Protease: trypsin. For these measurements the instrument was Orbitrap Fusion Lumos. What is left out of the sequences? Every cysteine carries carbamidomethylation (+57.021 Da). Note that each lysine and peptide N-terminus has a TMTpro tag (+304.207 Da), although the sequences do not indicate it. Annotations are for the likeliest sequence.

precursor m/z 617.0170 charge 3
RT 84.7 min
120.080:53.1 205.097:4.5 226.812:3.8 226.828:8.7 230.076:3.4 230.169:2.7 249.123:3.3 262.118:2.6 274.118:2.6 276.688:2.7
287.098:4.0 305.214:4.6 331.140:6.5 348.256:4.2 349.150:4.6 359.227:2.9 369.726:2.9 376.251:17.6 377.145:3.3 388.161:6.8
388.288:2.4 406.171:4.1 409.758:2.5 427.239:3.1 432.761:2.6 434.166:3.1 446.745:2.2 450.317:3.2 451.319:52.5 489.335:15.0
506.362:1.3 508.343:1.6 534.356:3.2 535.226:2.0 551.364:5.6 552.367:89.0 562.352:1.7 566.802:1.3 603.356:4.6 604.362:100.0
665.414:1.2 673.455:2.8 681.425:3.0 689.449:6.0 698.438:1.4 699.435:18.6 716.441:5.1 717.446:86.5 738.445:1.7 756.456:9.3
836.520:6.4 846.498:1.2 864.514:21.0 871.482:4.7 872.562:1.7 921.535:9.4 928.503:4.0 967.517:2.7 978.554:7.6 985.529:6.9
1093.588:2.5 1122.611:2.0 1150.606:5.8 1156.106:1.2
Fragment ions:
- 451.319: y1 +K
- 552.367: y2 +T
- 276.688: y2++
- 699.435: y3 +F
- 756.456: y4 +G
- 871.482: y5 +N[Deamidated]
- 928.503: y6 +G
- 985.529: y7 +G
- 566.802: y8++ +F
- 376.251: b1 +A
- 489.335: b2 +I
- 604.362: b3 +D
- 717.446: b4 +L
- 864.514: b5 +F
- 921.535: b6 +G
- 978.554: b7 +G
- 1093.588: b8 +N[Deamidated]
- 1150.606: b9 +G
- 534.356: y2-H2O
- 681.425: y3-H2O
- 738.445: y4-H2O
- 369.726: y4-H2O++
- 427.239: y5-H2O++
- 967.517: y7-H2O
- 846.498: b5-H2O
- 348.256: a1
- 689.449: a4
- 836.520: a5
- 1122.611: a9
- 205.097: internal FG
- 230.076: internal GGN[Deamidated]
- 249.123: internal FT
- 262.118: internal FGG
- 287.098: internal GGN[Deamidated]G
- 377.145: internal FGGN[Deamidated]
- 120.080: Imm-F
- 305.214: tag ion
Likeliest peptide: AIDLFGGN[Deamidated]GFTK, probability 99%
Modified residues: deamidation on N8 | Molecular formula: C73[13C]14H135N15[15N]4O24 | Theoretical neutral mass: 1848.0278 Da | Explained intensity: 86% | Backbone bonds with an ion: 11 of 11 | Order taken from the database: none